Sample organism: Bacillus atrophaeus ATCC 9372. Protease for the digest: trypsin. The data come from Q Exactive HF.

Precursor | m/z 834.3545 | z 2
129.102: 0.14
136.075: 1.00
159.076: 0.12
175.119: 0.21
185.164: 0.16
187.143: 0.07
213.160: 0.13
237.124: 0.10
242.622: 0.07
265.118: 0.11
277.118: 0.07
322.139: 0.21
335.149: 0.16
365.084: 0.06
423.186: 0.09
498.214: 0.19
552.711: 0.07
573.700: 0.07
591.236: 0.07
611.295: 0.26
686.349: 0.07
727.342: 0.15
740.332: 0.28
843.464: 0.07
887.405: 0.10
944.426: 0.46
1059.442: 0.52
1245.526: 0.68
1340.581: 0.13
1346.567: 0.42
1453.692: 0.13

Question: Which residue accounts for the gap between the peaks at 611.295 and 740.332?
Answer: The two peaks differ by 129.037; this matches glutamate (E), residue mass 129.043.

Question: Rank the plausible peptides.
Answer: TGYTGEDGFELYC(+57.02)R, probability 0.99

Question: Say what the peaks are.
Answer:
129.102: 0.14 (?)
136.075: 1.00 (imm Y)
159.076: 0.12 (b2)
175.119: 0.21 (y1)
185.164: 0.16 (?)
187.143: 0.07 (?)
213.160: 0.13 (?)
237.124: 0.10 (internal YT-CO)
242.622: 0.07 (?)
265.118: 0.11 (internal YT)
277.118: 0.07 (internal FE)
322.139: 0.21 (b3)
335.149: 0.16 (y2)
365.084: 0.06 (?)
423.186: 0.09 (b4)
498.214: 0.19 (y3)
552.711: 0.07 (?)
573.700: 0.07 (?)
591.236: 0.07 (b6-H2O)
611.295: 0.26 (y4)
686.349: 0.07 (?)
727.342: 0.15 (?)
740.332: 0.28 (y5)
843.464: 0.07 (?)
887.405: 0.10 (y6)
944.426: 0.46 (y7)
1059.442: 0.52 (?)
1245.526: 0.68 (y10)
1340.581: 0.13 (?)
1346.567: 0.42 (y11)
1453.692: 0.13 (?)

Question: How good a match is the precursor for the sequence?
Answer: The calculated m/z is 834.3539, so the error is +0.7 ppm.